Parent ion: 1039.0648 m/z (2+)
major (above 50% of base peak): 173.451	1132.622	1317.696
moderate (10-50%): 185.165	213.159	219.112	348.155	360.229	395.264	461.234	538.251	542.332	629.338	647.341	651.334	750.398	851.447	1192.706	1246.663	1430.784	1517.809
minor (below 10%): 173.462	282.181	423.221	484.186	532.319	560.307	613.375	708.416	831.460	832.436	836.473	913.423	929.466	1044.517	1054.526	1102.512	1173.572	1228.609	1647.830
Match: VLFAESIANPALTVLDFEK (99%)
Molecular formula: C97H153N21O29
Calculated mass: 2076.1143 Da
Explained intensity: 62%
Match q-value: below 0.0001
Protein's organism: [Clostridium] asparagiforme
Neutral mass: 2076.115 Da
Stretches of unproven order: V1-L2, A4-E5, P10-L12, F17-K19
Identified fragments: 1132.622 [y10], 1317.696 [y12], 1246.663 [y11], 213.159 [b2], 651.334 [y5], 851.447 [y7], 750.398 [y6], 1517.809 [y14], 360.229 [b3], 348.155 [FAE internal], 185.165 [a2], 538.251 [y4], 1430.784 [y13], 219.112 [FA internal], 647.341 [b6], 560.307 [b5], 831.460 [b8], 282.181 [PAL internal], 423.221 [y3]

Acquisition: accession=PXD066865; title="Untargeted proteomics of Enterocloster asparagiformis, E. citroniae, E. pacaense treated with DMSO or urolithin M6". Experimental condition: material: cell lysate; treatment: vehicle (DMSO); time: 4 h. Protease for the digest: trypsin. The instrument was Orbitrap Fusion.